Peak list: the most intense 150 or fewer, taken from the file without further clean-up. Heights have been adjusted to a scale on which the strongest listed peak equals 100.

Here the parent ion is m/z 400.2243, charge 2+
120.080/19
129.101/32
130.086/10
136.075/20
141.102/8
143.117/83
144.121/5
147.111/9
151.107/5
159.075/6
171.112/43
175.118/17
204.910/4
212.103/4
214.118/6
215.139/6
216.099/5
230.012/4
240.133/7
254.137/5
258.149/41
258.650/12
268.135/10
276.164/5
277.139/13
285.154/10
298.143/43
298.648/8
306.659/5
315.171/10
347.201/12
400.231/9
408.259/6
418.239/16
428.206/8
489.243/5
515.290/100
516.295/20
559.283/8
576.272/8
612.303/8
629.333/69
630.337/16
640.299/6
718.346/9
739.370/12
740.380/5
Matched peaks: 175.118 y1+ +R, 276.164 y2+ +T, 347.201 y3+ +A, 418.239 y4+ +A, 515.290 y5+ +P, 258.149 y5++, 629.333 y6+ +N, 315.171 y6++, 171.112 b2+ +AV, 285.154 b3+ +N, 612.303 y6-NH3+, 306.659 y6-NH3++, 143.117 a2+, 212.103 int(NP), 214.118 int(VN), 240.133 int(PAA), 144.121 a2+ M+1, 258.650 y5++ M+1, 516.295 y5+ M+1, 630.337 y6+ M+1
Candidates:
1. AVNPAATR - high
Calculated monoisotopic mass: 798.4348 Da
Share of listed intensity explained: 63%
Backbone bonds with an ion: 6 of 7
Taxon: Caenorhabditis elegans
Precursor neutral mass: 798.434 Da
Residues whose order the peaks leave open: A1-V2

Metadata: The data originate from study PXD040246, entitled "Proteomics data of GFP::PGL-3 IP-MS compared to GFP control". Sample source (organism): Caenorhabditis elegans. Experimental condition: material: embryos; treatment: heat stress (26 °C); extract: GFP-Trap immunoprecipitation. Protein digestion was performed with trypsin. The measurements used Orbitrap Exploris 480 as the mass spectrometer and HCD for fragmentation.